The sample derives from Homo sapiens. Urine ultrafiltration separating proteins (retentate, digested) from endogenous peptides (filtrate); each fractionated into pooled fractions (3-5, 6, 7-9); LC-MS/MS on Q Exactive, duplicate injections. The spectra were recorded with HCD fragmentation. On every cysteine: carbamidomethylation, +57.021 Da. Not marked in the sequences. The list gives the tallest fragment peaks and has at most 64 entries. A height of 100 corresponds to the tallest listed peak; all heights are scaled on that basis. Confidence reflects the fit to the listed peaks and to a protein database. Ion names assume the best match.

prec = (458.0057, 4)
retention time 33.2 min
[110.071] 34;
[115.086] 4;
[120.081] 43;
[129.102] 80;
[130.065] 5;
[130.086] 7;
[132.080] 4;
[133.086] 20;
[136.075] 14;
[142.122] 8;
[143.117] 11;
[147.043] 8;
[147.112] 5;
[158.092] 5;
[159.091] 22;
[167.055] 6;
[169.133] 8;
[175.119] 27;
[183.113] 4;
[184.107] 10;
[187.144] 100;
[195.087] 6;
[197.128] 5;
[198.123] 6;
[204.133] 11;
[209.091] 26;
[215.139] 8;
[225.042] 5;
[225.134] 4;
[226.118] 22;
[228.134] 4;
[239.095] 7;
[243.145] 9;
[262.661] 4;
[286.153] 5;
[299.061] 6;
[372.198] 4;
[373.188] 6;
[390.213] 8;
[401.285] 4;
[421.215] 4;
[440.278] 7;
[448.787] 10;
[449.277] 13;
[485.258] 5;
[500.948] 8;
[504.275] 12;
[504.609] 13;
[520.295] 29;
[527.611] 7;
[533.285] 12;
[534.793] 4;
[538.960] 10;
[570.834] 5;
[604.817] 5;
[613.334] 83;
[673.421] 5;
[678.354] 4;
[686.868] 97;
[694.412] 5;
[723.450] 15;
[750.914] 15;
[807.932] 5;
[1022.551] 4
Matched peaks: imm. F = 120.081 | y1-NH3+ = 158.092 | imm. W = 159.091 | y1+ = 175.119 | a2+ = 187.144 | b2-H2O+ = 197.128 | int PQ-CO = 198.123 | b2+ = 215.139 | int PQ = 226.118 | int LN = 228.134 | int NK = 243.145 | int NKF = 390.213 | y3+ = 401.285 | y7++ = 440.278 | y11+++ = 500.948 | y8++ = 520.295 | y12+++ = 538.960 | y9-NH3++ = 604.817 | y9++ = 613.334 | y10-NH3++ = 678.354 | y10++ = 686.868 | y6+ = 723.450 | y11++ = 750.914 | y12++ = 807.932 | y8-NH3+ = 1022.551
Putative peptide: TLNKFWCRPPQILR
Probability: 0.99
Precursor mass error: +0.4 ppm
Backbone bonds with an ion: 9 of 13
Source protein: CMRF35-like molecule 6 (CD300C, Q08708)
Protein positions: 51-64
Stretches of unproven order: T1-L2, P9-Q11